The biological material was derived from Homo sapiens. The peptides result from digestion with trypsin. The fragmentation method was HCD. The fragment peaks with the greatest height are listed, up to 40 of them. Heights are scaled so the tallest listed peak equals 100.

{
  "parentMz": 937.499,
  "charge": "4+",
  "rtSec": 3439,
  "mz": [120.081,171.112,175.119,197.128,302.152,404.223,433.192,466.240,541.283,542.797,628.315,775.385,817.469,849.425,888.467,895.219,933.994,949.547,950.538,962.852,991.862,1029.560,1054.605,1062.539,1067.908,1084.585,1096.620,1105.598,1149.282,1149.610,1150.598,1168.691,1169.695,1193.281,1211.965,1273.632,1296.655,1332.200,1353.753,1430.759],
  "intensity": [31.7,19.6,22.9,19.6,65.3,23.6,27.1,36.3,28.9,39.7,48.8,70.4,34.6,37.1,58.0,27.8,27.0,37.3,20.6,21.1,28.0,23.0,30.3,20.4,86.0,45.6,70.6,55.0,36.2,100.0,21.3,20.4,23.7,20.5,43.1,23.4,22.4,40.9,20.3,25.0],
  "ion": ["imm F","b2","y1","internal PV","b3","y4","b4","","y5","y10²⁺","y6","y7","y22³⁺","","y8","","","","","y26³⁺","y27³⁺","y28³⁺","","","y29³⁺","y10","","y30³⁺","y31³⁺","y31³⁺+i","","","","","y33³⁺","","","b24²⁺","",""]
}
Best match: LGMMIDLSYASDTLIRRVLEVSQAPVIFSHSAAR (0.99)
Monoisotopic mass: 3745.9648 Da
Bond coverage: 16 of 33
Protein match: Dipeptidase 3 (DPEP3, Q9H4B8)
Position in protein: 261-294
Organism: Homo sapiens